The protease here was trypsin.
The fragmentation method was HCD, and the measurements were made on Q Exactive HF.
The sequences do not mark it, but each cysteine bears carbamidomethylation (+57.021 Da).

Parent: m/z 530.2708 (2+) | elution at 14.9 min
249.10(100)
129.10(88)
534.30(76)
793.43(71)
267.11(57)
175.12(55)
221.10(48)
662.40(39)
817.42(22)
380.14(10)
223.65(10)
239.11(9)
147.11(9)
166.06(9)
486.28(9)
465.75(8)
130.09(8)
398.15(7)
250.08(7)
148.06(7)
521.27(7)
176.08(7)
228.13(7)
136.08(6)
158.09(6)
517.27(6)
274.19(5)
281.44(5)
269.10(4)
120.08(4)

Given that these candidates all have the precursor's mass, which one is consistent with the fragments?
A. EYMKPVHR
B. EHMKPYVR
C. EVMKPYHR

Answer: B, EHMKPYVR. In terms of matched b and y ions, the counts are 2 for A, 8 for B and 2 for C.

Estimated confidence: very strong, 99%
Matched peaks:
249.10,b2-H2O
534.30,y4
793.43,y6
267.11,b2
175.12,y1
662.40,y5
380.14,b3-H2O
239.11,a2
465.75,y7^2
398.15,b3
521.27,precursor-H2O^2
136.08,Imm-Y
158.09,y1-NH3
517.27,y4-NH3
274.19,y2